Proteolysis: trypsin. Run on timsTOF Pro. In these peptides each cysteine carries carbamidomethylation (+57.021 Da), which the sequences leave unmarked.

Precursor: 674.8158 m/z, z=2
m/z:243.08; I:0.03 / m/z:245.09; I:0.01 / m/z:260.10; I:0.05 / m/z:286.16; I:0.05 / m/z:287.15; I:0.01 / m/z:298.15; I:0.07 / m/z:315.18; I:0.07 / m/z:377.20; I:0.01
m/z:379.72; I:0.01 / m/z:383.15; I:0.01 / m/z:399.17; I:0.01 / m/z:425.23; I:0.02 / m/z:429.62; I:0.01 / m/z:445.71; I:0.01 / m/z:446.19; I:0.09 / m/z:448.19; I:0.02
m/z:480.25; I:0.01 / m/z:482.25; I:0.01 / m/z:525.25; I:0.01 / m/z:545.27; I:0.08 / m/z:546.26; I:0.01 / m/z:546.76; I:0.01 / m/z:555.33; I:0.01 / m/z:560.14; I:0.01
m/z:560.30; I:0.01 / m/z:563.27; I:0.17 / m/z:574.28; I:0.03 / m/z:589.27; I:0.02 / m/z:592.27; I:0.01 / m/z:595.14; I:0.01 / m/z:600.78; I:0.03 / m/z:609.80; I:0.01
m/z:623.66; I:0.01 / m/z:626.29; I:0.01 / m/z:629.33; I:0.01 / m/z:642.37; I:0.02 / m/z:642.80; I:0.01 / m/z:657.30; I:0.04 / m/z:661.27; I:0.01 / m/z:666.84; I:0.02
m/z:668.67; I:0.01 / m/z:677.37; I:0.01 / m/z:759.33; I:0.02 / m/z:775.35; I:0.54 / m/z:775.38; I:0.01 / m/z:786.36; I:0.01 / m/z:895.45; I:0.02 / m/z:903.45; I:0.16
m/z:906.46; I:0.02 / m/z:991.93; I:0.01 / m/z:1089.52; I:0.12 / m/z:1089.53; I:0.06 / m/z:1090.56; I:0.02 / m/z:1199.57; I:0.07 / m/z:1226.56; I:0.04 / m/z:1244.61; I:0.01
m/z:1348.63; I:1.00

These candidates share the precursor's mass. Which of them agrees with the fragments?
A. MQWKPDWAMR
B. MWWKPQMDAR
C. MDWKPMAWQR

A

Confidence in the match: 99%
Labelled peaks:
- b2-17, 243.08
- b2, 260.10
- int. WK, 315.18
- y3, 377.20
- int. PDW, 399.17
- b3, 446.19
- y8^2, 545.27
- y4-17, 546.26
- y4, 563.27
- b4, 574.28
- y9-17^2, 600.78
- y5-17, 661.27
- y6, 775.35
- b6, 786.36
- y7, 903.45
- y8, 1089.53
- y9-18, 1199.57
- precursor, 1348.63